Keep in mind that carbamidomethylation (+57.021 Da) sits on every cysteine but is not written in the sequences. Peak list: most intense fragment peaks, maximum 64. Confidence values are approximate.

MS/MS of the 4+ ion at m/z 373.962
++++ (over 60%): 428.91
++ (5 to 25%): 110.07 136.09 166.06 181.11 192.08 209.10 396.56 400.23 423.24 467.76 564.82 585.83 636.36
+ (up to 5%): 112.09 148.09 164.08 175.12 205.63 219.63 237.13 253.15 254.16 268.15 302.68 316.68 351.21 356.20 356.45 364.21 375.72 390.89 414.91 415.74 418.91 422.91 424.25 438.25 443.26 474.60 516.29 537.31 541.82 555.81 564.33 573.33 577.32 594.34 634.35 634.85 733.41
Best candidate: AHPPRSPPPRPQR
Confidence in the match: very strong
Molecular formula: C65H105N25O16; Calculated monoisotopic mass: 1491.8171 Da; Share of listed intensity explained: 69%; Backbone bonds with an ion: 9 of 12; Observed mass: 1491.819 Da
What each peak is:
m/z 428.91: y11³⁺
m/z 209.10: b2
m/z 585.83: y10-NH3²⁺
m/z 110.07: H immonium
m/z 181.11: a2
m/z 396.56: y10³⁺
m/z 400.23: y3
m/z 467.76: y8²⁺
m/z 636.36: y5-NH3
m/z 175.12: y1
m/z 424.25: y7²⁺
m/z 474.60: y12³⁺
m/z 594.34: y10²⁺
m/z 364.21: y9³⁺
m/z 733.41: y6-NH3
m/z 438.25: PPRS internal
m/z 375.72: y6²⁺
m/z 112.09: R-NH3 immonium
m/z 356.20: y12⁴⁺
m/z 537.31: y9-NH3²⁺
m/z 351.21: PPR internal
m/z 356.45: y12⁴⁺+i
m/z 415.74: y7-NH3²⁺

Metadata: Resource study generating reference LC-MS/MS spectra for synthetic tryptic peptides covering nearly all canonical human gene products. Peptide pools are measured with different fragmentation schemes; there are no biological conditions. Experimental condition: run type: standard. The method of fragmentation was HCD. Material: synthetic peptides.